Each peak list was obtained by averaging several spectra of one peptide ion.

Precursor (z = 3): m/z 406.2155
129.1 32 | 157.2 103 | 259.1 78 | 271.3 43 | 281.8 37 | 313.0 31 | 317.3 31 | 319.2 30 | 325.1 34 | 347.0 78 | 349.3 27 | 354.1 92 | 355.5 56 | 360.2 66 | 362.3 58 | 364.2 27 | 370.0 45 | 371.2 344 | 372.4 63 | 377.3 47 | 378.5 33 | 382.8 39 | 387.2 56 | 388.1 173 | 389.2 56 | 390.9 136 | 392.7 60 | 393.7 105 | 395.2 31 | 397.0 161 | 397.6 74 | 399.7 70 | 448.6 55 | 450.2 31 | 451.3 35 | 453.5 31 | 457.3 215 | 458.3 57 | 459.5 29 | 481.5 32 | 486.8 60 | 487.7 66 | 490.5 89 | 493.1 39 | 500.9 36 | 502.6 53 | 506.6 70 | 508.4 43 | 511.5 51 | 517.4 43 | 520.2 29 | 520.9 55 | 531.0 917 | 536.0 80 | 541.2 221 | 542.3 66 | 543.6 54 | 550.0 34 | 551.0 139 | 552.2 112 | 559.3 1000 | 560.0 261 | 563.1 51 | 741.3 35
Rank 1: VGFGDSISVHAK (firm)
Mods: none | Chemical formula: C54H85N15O17 | Bond coverage: 7 of 11 | Source protein: Uncharacterized ATP-dependent helicase C29A10.10c (SPBC29A10.10c, O94387) | Protein positions: 1370-1381 | Species: Schizosaccharomyces pombe
Peak assignments:
y5	541.2
y7++ +SI	371.2
y9++ +GD	457.3
y10++ +F	531.0
y11++ +G	559.3
b2 +VG	157.2
b6	563.1
b11++	536.0
y5 13C	542.3

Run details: Organism of origin: Schizosaccharomyces pombe. Spectra were acquired by CID fragmentation. Fragment masses are of low resolution, good to about 0.5 m/z.